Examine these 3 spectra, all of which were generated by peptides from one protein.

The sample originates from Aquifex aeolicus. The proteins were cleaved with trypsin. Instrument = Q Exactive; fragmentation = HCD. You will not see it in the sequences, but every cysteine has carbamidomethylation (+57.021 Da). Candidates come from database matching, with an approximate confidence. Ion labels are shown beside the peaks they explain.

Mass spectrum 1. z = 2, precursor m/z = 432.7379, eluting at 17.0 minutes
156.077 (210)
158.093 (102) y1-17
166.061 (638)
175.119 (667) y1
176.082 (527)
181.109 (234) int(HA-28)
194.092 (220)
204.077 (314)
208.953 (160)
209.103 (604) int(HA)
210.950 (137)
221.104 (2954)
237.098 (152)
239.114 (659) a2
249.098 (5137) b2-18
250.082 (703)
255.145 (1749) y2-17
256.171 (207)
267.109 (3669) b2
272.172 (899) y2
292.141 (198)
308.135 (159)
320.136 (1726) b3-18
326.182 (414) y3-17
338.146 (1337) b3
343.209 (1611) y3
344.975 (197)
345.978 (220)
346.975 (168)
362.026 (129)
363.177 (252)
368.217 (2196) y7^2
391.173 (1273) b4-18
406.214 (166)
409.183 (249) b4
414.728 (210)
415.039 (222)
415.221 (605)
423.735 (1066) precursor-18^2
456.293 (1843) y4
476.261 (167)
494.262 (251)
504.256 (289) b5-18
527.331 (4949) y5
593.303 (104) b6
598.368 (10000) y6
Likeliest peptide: EHAALAPR (confident, 99%)

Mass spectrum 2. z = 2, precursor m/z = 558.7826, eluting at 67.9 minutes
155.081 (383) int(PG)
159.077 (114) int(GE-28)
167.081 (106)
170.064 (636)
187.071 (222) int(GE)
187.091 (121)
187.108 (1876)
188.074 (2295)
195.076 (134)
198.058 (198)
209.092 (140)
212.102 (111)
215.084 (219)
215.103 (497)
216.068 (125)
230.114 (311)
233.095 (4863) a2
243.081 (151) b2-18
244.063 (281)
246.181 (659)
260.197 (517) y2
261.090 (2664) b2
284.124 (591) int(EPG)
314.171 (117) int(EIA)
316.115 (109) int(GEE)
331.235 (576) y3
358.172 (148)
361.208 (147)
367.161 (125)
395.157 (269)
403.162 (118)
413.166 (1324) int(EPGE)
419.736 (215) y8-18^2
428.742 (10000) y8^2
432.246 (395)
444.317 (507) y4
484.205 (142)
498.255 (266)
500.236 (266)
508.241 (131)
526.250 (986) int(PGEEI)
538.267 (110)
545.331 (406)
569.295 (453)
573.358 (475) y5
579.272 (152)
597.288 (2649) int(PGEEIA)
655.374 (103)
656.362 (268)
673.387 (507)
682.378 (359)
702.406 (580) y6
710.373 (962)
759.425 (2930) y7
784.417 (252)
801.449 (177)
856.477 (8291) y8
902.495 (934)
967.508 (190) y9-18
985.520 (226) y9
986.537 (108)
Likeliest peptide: MEPGEEIAIK (confident, 99%)

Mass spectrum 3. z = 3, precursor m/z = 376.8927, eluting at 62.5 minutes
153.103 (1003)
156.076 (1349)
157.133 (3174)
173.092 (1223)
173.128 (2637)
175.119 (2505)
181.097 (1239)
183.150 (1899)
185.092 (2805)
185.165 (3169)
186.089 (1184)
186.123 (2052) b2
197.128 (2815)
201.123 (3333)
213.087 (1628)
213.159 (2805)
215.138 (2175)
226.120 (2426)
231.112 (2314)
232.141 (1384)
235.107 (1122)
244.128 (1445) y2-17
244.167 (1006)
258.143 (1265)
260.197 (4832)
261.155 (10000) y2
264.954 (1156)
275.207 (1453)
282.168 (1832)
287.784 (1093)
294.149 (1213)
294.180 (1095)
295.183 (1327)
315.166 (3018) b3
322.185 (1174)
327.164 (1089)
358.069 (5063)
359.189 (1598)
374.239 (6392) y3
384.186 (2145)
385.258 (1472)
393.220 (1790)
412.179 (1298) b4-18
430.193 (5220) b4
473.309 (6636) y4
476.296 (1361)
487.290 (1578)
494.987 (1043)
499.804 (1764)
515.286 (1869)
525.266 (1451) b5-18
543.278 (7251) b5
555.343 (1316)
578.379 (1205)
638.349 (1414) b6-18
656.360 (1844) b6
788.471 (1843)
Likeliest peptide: KGEDILVINK (confident, 99%)

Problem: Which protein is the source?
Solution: Aconitate hydratase A (aco, O67656).

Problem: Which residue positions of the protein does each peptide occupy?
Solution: MEPGEEIAIK (20-29), EHAALAPR (548-555), KGEDILVINK (611-620).

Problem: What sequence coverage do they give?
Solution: 28 out of 659 residues (4%).